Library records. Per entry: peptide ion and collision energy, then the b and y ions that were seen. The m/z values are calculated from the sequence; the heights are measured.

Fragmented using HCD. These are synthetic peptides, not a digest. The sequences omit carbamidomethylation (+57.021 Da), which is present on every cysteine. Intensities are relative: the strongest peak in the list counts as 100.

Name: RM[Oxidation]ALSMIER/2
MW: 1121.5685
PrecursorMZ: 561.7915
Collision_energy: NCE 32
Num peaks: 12
175.119 100 y1
304.162 4 y2
417.246 5 y3
548.286 3 y4
575.297 7 b5
635.318 8 y5
706.337 26 b6
748.402 9 y6
819.422 35 b7
819.439 35 y7
948.464 20 b8
966.475 11 y8

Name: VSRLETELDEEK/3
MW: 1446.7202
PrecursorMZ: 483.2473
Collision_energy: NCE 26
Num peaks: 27
147.113 4 y1
187.108 2 b2
203.103 2 y3^2+
260.616 1 y4^2+
276.155 11 y2
293.171 6 b5^2+
317.158 8 y5^2+
343.209 2 b3
343.695 5 b6^2+
405.198 8 y3
408.217 7 b7^2+
432.203 3 y7^2+
456.293 2 b4
464.759 1 b8^2+
520.225 41 y4
522.272 1 b9^2+
585.336 23 b5
631.317 10 y10^2+
633.309 52 y5
674.833 100 y11^2+
686.383 15 b6
762.352 17 y6
815.426 29 b7
863.399 13 y7
928.510 2 b8
992.442 1 y8
1043.537 1 b9

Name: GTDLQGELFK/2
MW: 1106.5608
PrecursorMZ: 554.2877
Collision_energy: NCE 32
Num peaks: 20
147.113 25 y1
159.076 33 b2
274.103 64 b3
294.181 40 y2
361.198 3 y6^2+
387.187 13 b4
407.265 25 y3
417.740 5 y7^2+
475.253 1 y8^2+
515.246 3 b5
525.777 1 y9^2+
536.308 7 y4
572.267 1 b6
593.329 100 y5
701.310 1 b7
721.388 60 y6
814.394 1 b8
834.472 29 y7
949.499 43 y8
961.463 1 b9

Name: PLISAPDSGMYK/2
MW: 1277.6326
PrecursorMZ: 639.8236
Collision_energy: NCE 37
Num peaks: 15
147.113 18 y1
211.144 100 b2
310.176 21 y2
324.228 9 b3
399.179 3 y7^2+
411.260 2 b4
441.217 8 y3
498.238 13 y4
585.270 35 y5
700.297 6 y6
797.350 56 y7
868.387 14 y8
955.419 34 y9
1068.503 25 y10
1181.587 3 y11

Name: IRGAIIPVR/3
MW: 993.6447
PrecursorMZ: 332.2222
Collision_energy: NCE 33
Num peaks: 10
175.119 47 y1
186.124 11 y3^2+
256.171 1 b5^2+
270.192 5 b2
274.187 19 y2
327.214 5 b3
371.240 100 y3
398.251 45 b4
511.335 63 b5
624.419 2 b6

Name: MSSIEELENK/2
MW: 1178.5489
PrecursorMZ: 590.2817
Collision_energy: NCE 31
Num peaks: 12
147.113 45 y1
219.080 63 b2
261.156 49 y2
306.112 18 b3
390.198 23 y3
437.729 5 y7^2+
503.282 32 y4
632.325 44 y5
761.368 100 y6
874.452 32 y7
961.484 84 y8
1048.516 68 y9

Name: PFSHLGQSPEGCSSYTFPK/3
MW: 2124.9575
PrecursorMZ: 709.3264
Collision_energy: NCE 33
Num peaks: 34
147.113 16 y1
235.113 3 b4^2+
244.166 100 y2
245.128 11 b2
291.655 2 b5^2+
320.166 6 b6^2+
332.160 5 b3
384.195 19 b7^2+
391.234 27 y3
427.711 24 b8^2+
469.219 26 b4
476.238 9 b9^2+
492.282 13 y4
495.223 4 y8^2+
540.759 7 b10^2+
569.270 6 b11^2+
582.303 24 b5
636.782 36 y11^2+
639.325 13 b6
649.285 2 b12^2+
655.345 11 y5
680.298 6 y12^2+
742.377 22 y6
767.383 24 b7
829.409 34 y7
854.416 43 b8
989.440 14 y8
1014.960 3 y18^2+
1046.461 41 y9
1080.511 6 b10
1137.532 5 b11
1175.504 16 y10
1272.557 18 y11
1359.589 4 y12

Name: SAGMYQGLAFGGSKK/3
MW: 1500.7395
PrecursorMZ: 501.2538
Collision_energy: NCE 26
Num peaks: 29
147.113 2 y1
159.076 19 b2
216.098 6 b3
238.645 1 y5^2+
275.208 1 y2
312.179 2 y6^2+
347.138 1 b4
347.698 1 y7^2+
362.240 1 y3
404.240 1 y8^2+
419.261 1 y4
432.751 2 y9^2+
476.283 6 y5
496.780 4 y10^2+
510.202 1 b5
578.311 24 y11^2+
623.351 6 y6
638.260 1 b6
643.832 8 y12^2+
672.342 100 y13^2+
694.388 9 y7
695.282 2 b7
707.861 10 y14^2+
807.472 2 y8
808.366 1 b8
864.494 8 y9
879.403 1 b9
992.552 2 y10
1155.616 1 y11

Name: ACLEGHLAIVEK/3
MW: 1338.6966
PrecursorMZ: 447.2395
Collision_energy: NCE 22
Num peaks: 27
147.113 2 y1
232.075 21 b2
276.155 2 y2
334.645 2 b6^2+
336.718 1 y6^2+
345.159 2 b3
375.224 2 y3
391.187 1 b7^2+
405.248 2 y7^2+
426.705 1 b8^2+
433.758 10 y8^2+
474.202 1 b4
483.247 1 b9^2+
488.308 2 y4
498.280 16 y9^2+
532.781 1 b10^2+
554.822 100 y10^2+
559.345 4 y5
634.837 22 y11^2+
668.282 1 b6
672.429 4 y6
781.366 1 b7
809.488 1 y7
852.403 1 b8
866.509 3 y8
965.487 1 b9
995.552 1 y9